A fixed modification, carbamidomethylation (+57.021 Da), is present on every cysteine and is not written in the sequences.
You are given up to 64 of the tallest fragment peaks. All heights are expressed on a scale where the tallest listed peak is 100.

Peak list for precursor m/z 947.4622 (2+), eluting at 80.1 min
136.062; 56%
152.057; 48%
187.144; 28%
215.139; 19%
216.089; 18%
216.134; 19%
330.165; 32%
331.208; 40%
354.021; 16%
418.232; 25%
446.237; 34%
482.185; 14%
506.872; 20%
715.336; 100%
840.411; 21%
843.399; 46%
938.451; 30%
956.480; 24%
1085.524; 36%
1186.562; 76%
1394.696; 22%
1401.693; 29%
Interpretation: TIDYSKTEIQPGDDVGR
Probability correct: 0.99
Modified residues: none | Formula: C80H128N22O31 | Mass error: -0.9 ppm | Taxon: Staphylococcus aureus | Neutral mass: 1892.910 Da
Fragment matches: a2 = 187.144 | b2 = 215.139 | internal SK = 216.134 | b3 = 330.165 | y3 = 331.208 | y4 = 446.237 | y7 = 715.336 | y15^2 = 840.411 | y8 = 843.399 | b8 = 938.451 | y9 = 956.480 | y10 = 1085.524 | y11 = 1186.562 | y13 = 1401.693

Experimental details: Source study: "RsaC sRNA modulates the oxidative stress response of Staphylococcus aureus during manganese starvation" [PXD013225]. Sample origin: Staphylococcus aureus. Experimental condition: material: cytoplasmic proteins; method: label-free nanoLC-MS/MS. The peptides result from digestion with trypsin.